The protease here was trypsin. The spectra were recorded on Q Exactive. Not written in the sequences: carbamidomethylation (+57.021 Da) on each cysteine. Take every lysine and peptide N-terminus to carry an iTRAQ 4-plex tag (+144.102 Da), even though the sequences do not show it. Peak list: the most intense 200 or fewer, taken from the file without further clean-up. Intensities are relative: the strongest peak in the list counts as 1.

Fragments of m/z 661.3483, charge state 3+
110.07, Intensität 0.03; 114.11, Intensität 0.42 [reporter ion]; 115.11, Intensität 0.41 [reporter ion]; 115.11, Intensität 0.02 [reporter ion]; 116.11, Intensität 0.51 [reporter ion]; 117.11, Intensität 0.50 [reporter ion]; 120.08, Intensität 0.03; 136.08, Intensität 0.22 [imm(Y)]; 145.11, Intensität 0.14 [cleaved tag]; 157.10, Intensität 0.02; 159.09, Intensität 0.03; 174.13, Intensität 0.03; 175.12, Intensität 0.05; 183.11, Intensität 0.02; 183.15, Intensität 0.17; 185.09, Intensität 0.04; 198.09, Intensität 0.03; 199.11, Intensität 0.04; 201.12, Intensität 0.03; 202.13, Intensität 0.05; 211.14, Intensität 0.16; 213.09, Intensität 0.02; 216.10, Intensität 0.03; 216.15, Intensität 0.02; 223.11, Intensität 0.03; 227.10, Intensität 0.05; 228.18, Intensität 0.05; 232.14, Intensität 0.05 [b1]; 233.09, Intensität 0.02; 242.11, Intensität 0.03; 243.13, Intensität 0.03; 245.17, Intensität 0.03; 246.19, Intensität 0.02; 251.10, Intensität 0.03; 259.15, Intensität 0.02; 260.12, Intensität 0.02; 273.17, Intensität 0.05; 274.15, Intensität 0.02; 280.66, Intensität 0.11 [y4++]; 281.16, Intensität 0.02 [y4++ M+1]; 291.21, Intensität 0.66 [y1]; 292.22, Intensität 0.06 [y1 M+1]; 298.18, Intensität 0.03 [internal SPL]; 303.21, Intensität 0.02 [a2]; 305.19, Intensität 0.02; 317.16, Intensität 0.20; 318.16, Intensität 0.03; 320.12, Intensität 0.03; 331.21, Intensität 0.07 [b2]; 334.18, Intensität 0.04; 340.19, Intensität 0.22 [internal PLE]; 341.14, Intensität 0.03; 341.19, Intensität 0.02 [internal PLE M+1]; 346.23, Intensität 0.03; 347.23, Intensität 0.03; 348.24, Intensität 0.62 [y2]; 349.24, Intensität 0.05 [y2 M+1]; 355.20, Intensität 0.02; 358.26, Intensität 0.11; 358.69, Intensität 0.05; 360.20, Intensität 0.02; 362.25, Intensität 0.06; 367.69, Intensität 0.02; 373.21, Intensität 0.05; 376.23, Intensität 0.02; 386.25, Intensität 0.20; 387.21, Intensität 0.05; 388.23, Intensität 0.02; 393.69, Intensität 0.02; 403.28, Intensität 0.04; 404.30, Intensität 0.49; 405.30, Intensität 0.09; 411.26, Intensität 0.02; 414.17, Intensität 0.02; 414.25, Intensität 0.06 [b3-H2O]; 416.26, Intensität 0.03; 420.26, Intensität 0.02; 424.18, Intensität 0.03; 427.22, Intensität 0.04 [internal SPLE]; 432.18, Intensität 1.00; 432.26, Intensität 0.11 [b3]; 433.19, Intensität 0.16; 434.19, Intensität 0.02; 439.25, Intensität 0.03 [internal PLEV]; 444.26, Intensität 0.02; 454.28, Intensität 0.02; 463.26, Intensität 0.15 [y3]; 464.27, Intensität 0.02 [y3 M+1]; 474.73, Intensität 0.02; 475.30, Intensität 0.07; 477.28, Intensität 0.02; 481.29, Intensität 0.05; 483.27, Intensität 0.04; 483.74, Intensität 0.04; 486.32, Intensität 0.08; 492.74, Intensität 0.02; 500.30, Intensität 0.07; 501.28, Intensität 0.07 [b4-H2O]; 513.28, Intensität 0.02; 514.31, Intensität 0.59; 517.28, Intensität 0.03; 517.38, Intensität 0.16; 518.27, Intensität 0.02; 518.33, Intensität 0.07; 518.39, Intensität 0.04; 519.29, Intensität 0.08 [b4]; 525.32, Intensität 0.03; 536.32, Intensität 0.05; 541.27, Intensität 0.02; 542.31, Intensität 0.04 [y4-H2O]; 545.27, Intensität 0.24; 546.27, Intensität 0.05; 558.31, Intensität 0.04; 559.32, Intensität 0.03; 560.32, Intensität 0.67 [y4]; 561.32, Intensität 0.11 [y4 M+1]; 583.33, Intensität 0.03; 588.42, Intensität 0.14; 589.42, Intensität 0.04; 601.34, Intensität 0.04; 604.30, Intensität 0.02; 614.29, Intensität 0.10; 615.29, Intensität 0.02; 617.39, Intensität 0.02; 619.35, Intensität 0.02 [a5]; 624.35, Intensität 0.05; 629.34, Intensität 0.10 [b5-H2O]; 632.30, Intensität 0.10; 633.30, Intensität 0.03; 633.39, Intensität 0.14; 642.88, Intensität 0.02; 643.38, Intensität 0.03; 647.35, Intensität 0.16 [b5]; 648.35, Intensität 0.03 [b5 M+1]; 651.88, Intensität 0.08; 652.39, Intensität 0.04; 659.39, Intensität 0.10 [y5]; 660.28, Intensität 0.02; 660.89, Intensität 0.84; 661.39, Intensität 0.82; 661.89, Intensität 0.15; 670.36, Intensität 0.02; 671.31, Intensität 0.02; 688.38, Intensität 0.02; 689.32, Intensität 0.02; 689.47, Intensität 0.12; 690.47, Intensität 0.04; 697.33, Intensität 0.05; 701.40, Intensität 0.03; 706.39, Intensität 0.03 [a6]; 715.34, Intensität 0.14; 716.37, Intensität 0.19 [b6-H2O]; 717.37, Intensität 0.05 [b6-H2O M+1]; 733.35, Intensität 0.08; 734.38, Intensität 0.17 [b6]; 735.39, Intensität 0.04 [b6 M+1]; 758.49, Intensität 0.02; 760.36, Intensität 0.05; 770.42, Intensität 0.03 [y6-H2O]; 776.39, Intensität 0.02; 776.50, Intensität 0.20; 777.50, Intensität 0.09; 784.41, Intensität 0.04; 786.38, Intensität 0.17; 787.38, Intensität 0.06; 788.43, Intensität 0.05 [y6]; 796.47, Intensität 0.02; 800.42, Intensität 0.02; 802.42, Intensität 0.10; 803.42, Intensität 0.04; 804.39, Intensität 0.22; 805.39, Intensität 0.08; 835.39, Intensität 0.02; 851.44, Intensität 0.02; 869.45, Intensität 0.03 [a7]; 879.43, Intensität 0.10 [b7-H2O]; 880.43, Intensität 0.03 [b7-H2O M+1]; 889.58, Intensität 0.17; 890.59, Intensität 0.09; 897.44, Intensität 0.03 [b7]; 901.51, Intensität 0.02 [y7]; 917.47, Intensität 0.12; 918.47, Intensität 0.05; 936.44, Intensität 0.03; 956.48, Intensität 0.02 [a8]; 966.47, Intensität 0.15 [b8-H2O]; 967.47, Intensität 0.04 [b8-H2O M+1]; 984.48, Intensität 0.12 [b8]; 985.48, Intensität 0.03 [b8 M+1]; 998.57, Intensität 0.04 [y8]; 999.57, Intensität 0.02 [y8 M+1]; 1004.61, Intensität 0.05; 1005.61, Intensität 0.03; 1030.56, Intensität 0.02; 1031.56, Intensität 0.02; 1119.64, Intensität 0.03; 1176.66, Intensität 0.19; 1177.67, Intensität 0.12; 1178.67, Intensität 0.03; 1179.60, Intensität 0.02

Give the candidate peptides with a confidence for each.
SVTSQSYSPLEVPDGK (secure, 99%)

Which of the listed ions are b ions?
b1, b2, b3, b4, b5, b6, b7 and b8.